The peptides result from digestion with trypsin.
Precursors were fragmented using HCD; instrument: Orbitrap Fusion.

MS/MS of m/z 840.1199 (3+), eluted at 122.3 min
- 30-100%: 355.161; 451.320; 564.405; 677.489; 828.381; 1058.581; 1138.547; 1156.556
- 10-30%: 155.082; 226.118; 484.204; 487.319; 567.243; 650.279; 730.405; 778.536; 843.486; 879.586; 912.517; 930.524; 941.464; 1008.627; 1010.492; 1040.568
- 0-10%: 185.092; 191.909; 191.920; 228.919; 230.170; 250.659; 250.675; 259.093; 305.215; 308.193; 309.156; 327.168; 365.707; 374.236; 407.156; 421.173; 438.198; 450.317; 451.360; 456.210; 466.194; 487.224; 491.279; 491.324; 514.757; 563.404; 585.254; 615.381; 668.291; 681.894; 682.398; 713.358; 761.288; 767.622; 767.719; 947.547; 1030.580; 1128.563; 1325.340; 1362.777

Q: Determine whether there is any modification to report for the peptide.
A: Reportable modification: yes; a TMTpro tag on the N-terminus, phosphorylation on S1 and a TMTpro tag on K17.

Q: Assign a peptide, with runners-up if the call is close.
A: [TMTpro]-S[Phospho]LQDLSQPGAEETTLLK[TMTpro] - 0.99

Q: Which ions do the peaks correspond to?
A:
| m/z | ion |
|---|---|
| 155.082 | int(PG) |
| 226.118 | int(QP) |
| 259.093 | int(EE) |
| 305.215 | cleaved tag |
| 355.161 | int(PGAE) |
| 451.320 | y1 |
| 484.204 | int(PGAEE) |
| 487.319 | b2-H3PO4 |
| 564.405 | y2 |
| 585.254 | int(PGAEET) |
| 615.381 | b3-H3PO4 |
| 677.489 | y3 |
| 681.894 | y10^2+ |
| 682.398 | y10^2+ iso1 |
| 713.358 | b3 |
| 730.405 | b4-H3PO4 |
| 778.536 | y4 |
| 828.381 | b4 |
| 843.486 | b5-H3PO4 |
| 879.586 | y5 |
| 930.524 | b6-H3PO4 |
| 941.464 | b5 |
| 1008.627 | y6 |
| 1010.492 | b6-H2O |
| 1058.581 | b7-H3PO4 |
| 1128.563 | a7 |
| 1138.547 | b7-H2O |
| 1156.556 | b7 |
| 1362.777 | y10 |

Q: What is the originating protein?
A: MKIAA0297 protein (Tecpr2, Q6ZQE1), residues 800 to 816.

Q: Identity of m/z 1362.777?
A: m/z 1362.777, ion y10, the last 10 residues (PGAEETTLLK), charge 1+.

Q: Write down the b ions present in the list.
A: b3, b4, b5 and b7.

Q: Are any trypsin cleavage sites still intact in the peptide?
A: Missed sites: 0.